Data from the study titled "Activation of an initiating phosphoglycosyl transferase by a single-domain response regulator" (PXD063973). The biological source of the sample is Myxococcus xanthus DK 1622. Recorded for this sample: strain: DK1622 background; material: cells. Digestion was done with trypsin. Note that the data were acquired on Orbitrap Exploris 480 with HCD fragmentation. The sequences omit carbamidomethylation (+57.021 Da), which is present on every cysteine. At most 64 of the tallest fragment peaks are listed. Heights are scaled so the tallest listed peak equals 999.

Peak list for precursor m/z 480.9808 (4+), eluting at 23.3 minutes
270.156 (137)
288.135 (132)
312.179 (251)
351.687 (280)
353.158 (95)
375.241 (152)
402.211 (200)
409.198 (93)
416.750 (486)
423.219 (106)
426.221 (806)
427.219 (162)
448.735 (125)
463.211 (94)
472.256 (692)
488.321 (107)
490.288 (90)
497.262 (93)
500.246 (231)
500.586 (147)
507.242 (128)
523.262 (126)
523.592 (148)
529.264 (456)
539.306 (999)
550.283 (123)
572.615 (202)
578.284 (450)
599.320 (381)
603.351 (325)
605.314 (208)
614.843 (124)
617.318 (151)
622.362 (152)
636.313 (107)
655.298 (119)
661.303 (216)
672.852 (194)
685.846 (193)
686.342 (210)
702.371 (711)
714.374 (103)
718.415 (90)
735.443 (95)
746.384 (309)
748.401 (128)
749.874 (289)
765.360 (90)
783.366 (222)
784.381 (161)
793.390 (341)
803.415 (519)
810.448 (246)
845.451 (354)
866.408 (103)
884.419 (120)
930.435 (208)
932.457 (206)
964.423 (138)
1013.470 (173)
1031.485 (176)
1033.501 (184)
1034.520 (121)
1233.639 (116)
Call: GMFSGAHSLTETYLNHR (99%)
Mods: none
Monoisotopic mass: 1919.8948 Da
Precursor mass error: -0.4 ppm
Share of listed intensity explained: 49%
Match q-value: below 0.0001
Source protein: DUF676 domain-containing protein (MXAN_3283, Q1D791)
Protein positions: 289-305
Precursor neutral mass: 1919.894 Da
Stretches of unproven order: G1-M2, G5-A6, S8-L9, H16-R17
What each peak is: {"270.16": "y4^2", "312.18": "y2", "351.69": "y5^2", "353.16": "internal SGAH", "402.21": "y6^2", "409.20": "y3-NH3", "426.22": "y3", "500.25": "y13^3", "507.24": "internal ETYL", "529.26": "y14^3", "539.31": "y4", "578.28": "y15^3", "617.32": "y10^2", "685.85": "y11^2", "686.34": "y11^2+i", "702.37": "y5", "749.87": "y13^2", "784.38": "y14-H2O^2", "793.39": "y14^2", "803.42": "y6", "932.46": "y7", "1033.50": "y8", "1233.64": "y10"}